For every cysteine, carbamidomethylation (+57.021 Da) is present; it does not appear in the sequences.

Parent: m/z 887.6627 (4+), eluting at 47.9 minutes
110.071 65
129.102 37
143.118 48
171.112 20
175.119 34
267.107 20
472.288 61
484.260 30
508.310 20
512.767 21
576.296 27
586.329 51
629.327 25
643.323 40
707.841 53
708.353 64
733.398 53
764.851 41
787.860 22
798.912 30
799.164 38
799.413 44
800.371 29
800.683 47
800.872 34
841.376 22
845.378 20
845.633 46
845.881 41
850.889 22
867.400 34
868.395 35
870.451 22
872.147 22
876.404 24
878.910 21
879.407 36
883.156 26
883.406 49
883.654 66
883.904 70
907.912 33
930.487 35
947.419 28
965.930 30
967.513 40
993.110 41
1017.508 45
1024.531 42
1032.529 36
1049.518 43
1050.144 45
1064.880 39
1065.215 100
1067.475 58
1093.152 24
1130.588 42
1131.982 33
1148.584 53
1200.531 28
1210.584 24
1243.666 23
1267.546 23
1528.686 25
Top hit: GLTEGLHGFHVHEFGDNTAGCTS(+27.99)AGPHFNPLSR, probability 85%; alternatively another sequence or form, probability 15%
Modified residues: formylation on S23
Calculated monoisotopic mass: 3546.6123 Da
Error: +2.6 ppm
Bond coverage: 20 of 32
Source protein: Superoxide dismutase [Cu-Zn] (SOD1, P00441)
Location: 38-70
Annotated peaks: {"Imm-H": 110.071, "a2": 143.118, "b2": 171.112, "y1": 175.119, "int(HE)": 267.107, "y4": 472.288, "y8^2+": 484.260, "y9^2+": 512.767, "y5": 586.329, "b12^2+": 643.323, "b13^2+": 707.841, "y6": 733.398, "y14^2+": 764.851, "y15^2+": 800.371, "y22^3+": 800.683, "b15-18^2+": 800.872, "y16^2+": 850.889, "b16^2+": 867.400, "y7": 870.451, "y24^3+": 879.407, "p-18^4+": 883.156, "p-17^4+": 883.406, "p-17^4+ M+1": 883.654, "p-17^4+ M+2": 883.904, "y17^2+": 907.912, "y26^3+": 947.419, "b18-18^2+": 965.930, "y8": 967.513, "y27^3+": 993.110, "y9": 1024.531, "b10": 1049.518, "y20^2+": 1067.475, "b11-18": 1130.588, "y21^2+": 1131.982, "b11": 1148.584, "y22^2+": 1200.531, "y11": 1210.584, "y14": 1528.686}

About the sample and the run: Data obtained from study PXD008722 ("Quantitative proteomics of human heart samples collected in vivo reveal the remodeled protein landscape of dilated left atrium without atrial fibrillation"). Sample from Homo sapiens. Conditions of this sample: material: right atrium biopsy; clinical group: mitral valve regurgitation; fraction: 4. Cleavage enzyme: trypsin. Spectra were recorded on Q Exactive using HCD fragmentation.